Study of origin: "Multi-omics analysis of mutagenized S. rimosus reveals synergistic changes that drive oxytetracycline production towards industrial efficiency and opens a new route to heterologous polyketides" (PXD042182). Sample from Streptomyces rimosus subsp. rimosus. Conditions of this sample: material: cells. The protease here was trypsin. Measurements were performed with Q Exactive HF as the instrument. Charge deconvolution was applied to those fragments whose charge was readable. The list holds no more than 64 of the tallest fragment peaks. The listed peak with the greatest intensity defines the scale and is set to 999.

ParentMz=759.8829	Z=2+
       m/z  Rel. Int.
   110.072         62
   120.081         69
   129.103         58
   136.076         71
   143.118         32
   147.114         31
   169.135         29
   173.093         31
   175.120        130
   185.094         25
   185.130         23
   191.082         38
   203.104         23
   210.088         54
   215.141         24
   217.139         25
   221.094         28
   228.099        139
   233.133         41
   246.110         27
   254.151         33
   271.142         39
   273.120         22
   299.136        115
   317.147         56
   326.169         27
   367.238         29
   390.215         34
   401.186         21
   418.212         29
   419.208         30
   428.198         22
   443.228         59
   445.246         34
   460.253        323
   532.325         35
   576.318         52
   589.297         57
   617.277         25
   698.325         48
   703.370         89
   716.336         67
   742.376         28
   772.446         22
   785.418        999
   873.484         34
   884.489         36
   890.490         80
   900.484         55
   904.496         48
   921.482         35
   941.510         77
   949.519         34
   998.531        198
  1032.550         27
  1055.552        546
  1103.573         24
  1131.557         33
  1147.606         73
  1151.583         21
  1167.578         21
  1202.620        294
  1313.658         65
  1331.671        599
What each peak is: {"F immonium": 120.08, "internal-TA": 173.09, "y1": 175.12, "internal-PS": 185.09, "b3-H2O": 228.10, "b3": 246.11, "internal-GVP": 254.15, "internal-GGGV": 271.14, "b4-H2O": 299.14, "b4": 317.15, "y4-NH3": 443.23, "y4": 460.25, "y5": 589.30, "b8-H2O": 617.28, "b9-H2O": 716.34, "y7": 785.42, "y8": 884.49, "y9": 941.51, "y10": 998.53, "y11": 1055.55, "y12": 1202.62}
Assignment: GSTAFGGGVPVEPSTR
Match confidence: high
PTMs: none
Elemental formula: C65H103N19O23
Error: +2.5 ppm
Explained intensity: 60%
Bond coverage: 10 of 15
Residues the ladder does not order: G1-T3, P10-V11, P13-T15